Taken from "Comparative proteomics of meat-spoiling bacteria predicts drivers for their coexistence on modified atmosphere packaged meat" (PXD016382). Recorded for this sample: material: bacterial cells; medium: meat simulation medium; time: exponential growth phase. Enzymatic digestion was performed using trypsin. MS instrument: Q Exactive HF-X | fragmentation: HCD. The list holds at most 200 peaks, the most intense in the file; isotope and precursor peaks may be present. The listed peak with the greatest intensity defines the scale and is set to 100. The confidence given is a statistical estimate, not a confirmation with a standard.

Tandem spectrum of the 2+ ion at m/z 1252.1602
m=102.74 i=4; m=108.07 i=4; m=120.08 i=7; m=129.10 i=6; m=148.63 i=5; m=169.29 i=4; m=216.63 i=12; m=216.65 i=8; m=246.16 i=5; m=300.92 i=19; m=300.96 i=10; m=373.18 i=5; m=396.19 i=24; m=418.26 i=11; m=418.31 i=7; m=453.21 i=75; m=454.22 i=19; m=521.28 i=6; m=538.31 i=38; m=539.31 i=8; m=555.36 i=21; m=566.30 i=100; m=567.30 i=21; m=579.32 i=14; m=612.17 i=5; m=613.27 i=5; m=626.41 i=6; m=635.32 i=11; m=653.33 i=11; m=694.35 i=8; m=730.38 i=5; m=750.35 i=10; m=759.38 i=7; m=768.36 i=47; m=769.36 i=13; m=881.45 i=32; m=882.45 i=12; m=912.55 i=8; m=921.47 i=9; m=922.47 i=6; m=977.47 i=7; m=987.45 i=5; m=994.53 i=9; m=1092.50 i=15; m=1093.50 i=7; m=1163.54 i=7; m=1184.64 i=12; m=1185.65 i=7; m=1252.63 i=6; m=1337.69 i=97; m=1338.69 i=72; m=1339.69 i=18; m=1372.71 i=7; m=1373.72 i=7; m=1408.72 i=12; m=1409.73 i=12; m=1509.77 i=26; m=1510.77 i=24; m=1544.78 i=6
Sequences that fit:
#1 (-17.03)-QGVQGISDLITAPGYVNLDFADVK (almost certain, 99%)
PTMs: cyclisation to pyroglutamate on the N-terminus
Chemical formula: C113H175N27O37
Neutral mass: 2502.306 Da
Order not shown by the fragments: Q1-Q4, P13-V16, N17-L18, F20-K24
Fragment annotation: b6 at 566.30 | y12 at 1337.69 | b5 at 453.21 | y12 M+1 at 1338.69 | b8 at 768.36 | a6 at 538.31 | b9 at 881.45 | y14 at 1509.77 | y14 M+1 at 1510.77 | b4 at 396.19 | b6 M+1 at 567.30 | b5 M+1 at 454.22 | y12 M+2 at 1339.69 | y5 at 579.32 | b8 M+1 at 769.36 | b9 M+1 at 882.45 | y13 at 1408.72 | y13 M+1 at 1409.73 | b7 at 653.33 | b7-H2O at 635.32 | b8-H2O at 750.35 | b10 at 994.53 | y8 at 921.47 | y6 at 694.35 | a6 M+1 at 539.31 | immonium F at 120.08 | y8 M+1 at 922.47 | y1-H2O at 129.10 | GISD internal at 373.18